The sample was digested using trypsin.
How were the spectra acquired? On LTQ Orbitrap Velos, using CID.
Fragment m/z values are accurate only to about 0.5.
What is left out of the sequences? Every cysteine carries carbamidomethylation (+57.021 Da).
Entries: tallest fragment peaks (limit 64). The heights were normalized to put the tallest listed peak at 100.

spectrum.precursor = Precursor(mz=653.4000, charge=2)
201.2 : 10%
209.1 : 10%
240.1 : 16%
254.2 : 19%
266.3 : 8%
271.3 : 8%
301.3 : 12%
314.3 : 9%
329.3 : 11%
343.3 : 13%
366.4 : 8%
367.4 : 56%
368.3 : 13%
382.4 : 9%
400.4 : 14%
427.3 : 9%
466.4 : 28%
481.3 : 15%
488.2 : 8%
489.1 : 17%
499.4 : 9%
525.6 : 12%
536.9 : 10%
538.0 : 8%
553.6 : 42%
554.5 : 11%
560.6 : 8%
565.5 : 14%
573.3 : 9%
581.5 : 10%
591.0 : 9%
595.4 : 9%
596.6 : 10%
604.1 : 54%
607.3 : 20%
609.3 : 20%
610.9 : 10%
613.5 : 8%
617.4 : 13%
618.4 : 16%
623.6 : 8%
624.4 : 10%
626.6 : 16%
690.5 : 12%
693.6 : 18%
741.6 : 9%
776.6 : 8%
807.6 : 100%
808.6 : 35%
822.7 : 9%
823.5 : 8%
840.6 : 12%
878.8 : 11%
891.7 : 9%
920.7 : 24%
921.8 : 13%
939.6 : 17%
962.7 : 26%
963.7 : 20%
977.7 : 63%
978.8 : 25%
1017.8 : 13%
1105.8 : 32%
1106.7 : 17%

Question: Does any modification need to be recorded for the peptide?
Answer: Yes: a heavy SILAC label on K13.

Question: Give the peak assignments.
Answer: y7 807.6, y9 977.7, y3 367.4, y12^2 604.1, y11^2 553.6, y7+i 808.6, y11 1105.8, y4 466.4, y9+i 978.8, y8 920.7, y6 693.6, b10 939.6, y11+i 1106.7, b6-H2O 481.3, y5 565.5, y8+i 921.8, a4 301.3, b9 840.6, b4 329.3, b2 201.2, b9-H2O 822.7, b6 499.4, b8 741.6, b7-H2O 595.4, y2 266.3, b7 613.5

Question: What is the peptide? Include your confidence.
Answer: VTGAGINQVVTLK[Label:13C(6)]
Probability: 90%

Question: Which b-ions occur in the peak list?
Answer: b2, b4, b6, b7, b8, b9 and b10.

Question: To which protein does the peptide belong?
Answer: Ubiquitin thioesterase OTU1 (OTU1, P43558), residues 5 to 17.

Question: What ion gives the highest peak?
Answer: At m/z 807.6 the ion is y7, which denotes the last 7 residues (NQVVTLK), charge 1+.

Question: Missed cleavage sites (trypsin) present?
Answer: Zero missed sites.